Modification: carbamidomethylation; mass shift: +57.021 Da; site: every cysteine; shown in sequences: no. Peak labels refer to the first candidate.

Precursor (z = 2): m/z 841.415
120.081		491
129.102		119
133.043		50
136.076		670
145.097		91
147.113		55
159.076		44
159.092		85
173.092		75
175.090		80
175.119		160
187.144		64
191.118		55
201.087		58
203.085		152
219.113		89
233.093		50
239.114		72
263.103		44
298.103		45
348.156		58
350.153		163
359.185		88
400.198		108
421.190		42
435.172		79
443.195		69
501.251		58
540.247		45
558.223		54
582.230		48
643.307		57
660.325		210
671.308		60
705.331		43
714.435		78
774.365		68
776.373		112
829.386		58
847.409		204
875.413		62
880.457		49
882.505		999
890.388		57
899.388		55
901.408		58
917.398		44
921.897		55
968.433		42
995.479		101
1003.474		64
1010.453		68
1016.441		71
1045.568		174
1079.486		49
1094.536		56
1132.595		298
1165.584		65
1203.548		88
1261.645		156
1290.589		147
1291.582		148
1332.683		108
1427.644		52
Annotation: 120.081 = F immonium; 136.076 = Y immonium; 173.092 = AE-CO internal; 175.090 = a2; 175.119 = y1; 191.118 = AF-CO internal; 201.087 = AE internal; 203.085 = b2; 219.113 = AF internal; 348.156 = FAE internal; 350.153 = b3; 421.190 = b4; 882.505 = y8; 1045.568 = y9; 1132.595 = y10; 1261.645 = y11; 1332.683 = y12
Peptide candidates:
1. MAFAESYPAPIETVR	secure
Elemental formula: C76H116N18O23S; Calculated monoisotopic mass: 1680.8181 Da; Bond coverage: 7 of 14; Protein's organism: Dicentrarchus labrax; Precursor neutral mass: 1680.815 Da; Termini: one end was not made by the enzyme; Residues the ladder does not order: M1-A2, P8-V14

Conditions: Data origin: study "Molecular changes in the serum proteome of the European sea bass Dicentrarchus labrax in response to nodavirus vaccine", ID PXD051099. Sampled organism(s): Dicentrarchus labrax. The sample: material: blood serum. For digestion, trypsin was used. The instrument in this experiment was Orbitrap Exploris 480.